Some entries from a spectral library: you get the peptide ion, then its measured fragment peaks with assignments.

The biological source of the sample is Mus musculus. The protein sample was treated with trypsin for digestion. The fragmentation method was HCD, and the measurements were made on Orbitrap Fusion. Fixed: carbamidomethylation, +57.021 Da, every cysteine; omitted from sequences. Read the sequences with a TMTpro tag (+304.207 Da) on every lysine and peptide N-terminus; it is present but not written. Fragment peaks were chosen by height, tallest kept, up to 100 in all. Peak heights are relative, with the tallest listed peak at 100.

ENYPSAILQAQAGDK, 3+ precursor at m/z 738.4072
101.071 5 imm Q
103.226 3
104.423 3
107.386 3
117.857 3
120.081 4
123.520 3
136.076 16 imm Y
155.082 5
167.082 15
172.108 4 int(QA-CO)
173.501 78
183.077 6
185.144 4
199.181 4 int(IL-CO)
200.103 14 int(QA)
227.176 6 int(IL)
230.171 10
238.120 13
242.151 18 int(LQ)
295.274 4
305.215 13 cleaved tag
313.190 5 int(LQA)
355.318 4
356.187 8
358.191 8
388.289 8
402.733 8 y5-H2O++
404.712 9
407.678 5
430.711 5
433.275 12
434.260 5 b1
439.225 23
448.230 9
451.322 63 y1
474.743 37
476.501 5
476.544 7
476.648 6
540.291 12
546.359 8
548.302 25 b2
550.390 7
564.406 8
566.350 18 y2
605.279 6
623.371 71 y3
624.668 7
659.443 14
683.371 14 a3
694.408 53 y4
696.382 7
710.366 5
711.366 85 b3
730.481 16
746.511 17
776.430 5
805.441 15 y5-NH3
814.148 4
817.550 6
822.465 11 y5
877.439 18 b5-H2O
893.505 19 y6
895.452 16 b5
938.493 12 a6
948.474 11 b6-H2O
966.488 100 b6
966.592 8
1021.569 6 y7
1051.574 5 a7
1079.572 48 b7
1192.657 20 b8
1315.849 7
1848.674 6
Estimated confidence: 0.99

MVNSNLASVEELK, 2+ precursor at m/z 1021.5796
101.691 8
105.387 6
113.176 8
138.055 8
147.187 8
163.340 9
173.496 93
173.505 29
185.592 11
185.870 10
198.124 10
221.240 10
225.456 11
230.171 63
232.178 17
233.181 21
272.520 11
276.042 13
305.216 51 cleaved tag
311.535 10
316.128 10 int(NSN)
360.105 18
382.491 11
388.290 26
397.417 10
408.263 15 a1
419.258 13
436.257 78 b1
451.322 100 y1
477.357 10
477.402 19
482.269 15
509.348 15
535.326 35 b2
564.405 35 y2
593.398 19
621.355 14
649.368 26 b3
693.452 28 y3
765.441 19
822.496 19 y4
850.444 57 b5
921.556 19 y5
963.525 35 b6
1008.595 36 y6
1011.993 11
1012.567 21 precursor-H2O++
1015.578 12
1034.565 44 b7
1074.617 12
1079.630 39 y7
1103.580 16 b8-H2O
1121.605 17 b8
1192.720 15 y8
1292.699 19
1378.985 14
1486.821 16
1533.249 12
1768.021 14
1881.007 23
Estimated confidence: 0.99

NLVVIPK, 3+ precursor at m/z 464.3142
120.081 15
120.086 1
173.493 4
173.503 11
177.102 3
185.165 2
203.143 1
230.170 6
232.177 2
233.181 5
274.189 4
274.691 39 y2++
274.708 1
279.164 1
299.699 1
302.212 2
304.212 1
305.215 10 cleaved tag
316.209 1
361.026 2
370.209 1
387.237 1
388.289 6
390.262 1
391.263 4 a1
408.260 2
418.255 5
419.258 50 b1
435.253 2
436.256 11
450.318 7
451.321 57 y1
452.251 1
457.251 1
461.306 1
476.459 1
476.501 1
503.344 2
504.348 21 a2
531.340 12
532.343 100 b2
539.300 2
547.371 11
548.374 89 y2
550.390 1
566.295 4
567.297 12
580.310 1
598.394 1
602.412 2
603.416 14 a3
614.383 2 b3-NH3
630.409 11
631.411 92 b3
638.368 1
655.410 3
661.457 2 y3
666.365 6
702.484 6 a4
713.452 2 b4-NH3
726.445 1
729.476 4
730.479 46 b4
737.403 2
794.424 2
843.562 2 b5
Estimated confidence: 0.95